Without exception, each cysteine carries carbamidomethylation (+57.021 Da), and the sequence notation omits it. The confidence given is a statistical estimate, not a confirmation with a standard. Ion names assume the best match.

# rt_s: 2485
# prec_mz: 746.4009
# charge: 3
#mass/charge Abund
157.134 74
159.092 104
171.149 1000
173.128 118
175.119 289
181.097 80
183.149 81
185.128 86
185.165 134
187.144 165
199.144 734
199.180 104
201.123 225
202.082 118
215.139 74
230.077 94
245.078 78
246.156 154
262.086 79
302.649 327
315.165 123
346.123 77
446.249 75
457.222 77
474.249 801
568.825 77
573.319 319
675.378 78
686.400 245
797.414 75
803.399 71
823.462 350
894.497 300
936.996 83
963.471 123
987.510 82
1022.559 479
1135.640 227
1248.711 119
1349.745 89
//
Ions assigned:
171.149: a2
173.128: internal-LS-CO
175.119: y1
187.144: internal-TL-CO
199.144: b2
201.123: internal-LS
202.082: internal-SN
215.139: internal-TL
245.078: internal-DE
246.156: y2
315.165: internal-LSN
346.123: internal-DET
457.222: y4-NH3
474.249: y4
573.319: y5
675.378: y12++
686.400: y6
797.414: y14++
823.462: y7
894.497: y8
963.471: y17++
987.510: b18-H2O++
1022.559: y9
1135.640: y10
1248.711: y11
Best match: VVLSNMDETLIQAHLVPMAR, very strong
Mods: none
Formula: C97H165N27O29S2
Monoisotopic mass: 2236.1708 Da
Error: +4.5 ppm
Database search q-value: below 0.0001
Source protein: Alveolar soft part sarcoma chromosome (EmuJ_001106000, A0A068YEU1)
Observed mass: 2236.181 Da

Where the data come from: Organism: Echinococcus multilocularis. The sample: material: metacestode vesicle tissue; method: nanoLC C18, Q Exactive, data-dependent label-free. Digestion enzyme: trypsin. MS/MS fragmentation: HCD.